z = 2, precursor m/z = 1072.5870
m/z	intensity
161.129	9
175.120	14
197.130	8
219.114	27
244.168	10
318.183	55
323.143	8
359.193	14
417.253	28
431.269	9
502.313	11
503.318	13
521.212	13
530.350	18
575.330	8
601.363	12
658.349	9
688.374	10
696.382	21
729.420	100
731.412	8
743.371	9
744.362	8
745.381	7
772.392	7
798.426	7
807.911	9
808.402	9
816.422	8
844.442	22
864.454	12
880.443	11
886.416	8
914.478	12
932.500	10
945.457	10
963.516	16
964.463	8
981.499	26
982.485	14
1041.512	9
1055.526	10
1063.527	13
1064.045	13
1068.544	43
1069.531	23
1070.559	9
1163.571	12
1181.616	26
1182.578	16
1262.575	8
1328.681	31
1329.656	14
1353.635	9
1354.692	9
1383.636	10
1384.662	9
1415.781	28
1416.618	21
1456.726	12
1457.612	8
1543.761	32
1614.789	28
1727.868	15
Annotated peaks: no ion series assigned
Call: unidentified
Observed mass: 2143.159 Da

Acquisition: Material from Homo sapiens was analysed. The sample: material: kidney biopsy, formalin-fixed paraffin-embedded; clinical group: focal segmental glomerulosclerosis (children). Digested with trypsin. Note that the data were acquired on Q Exactive HF with HCD fragmentation.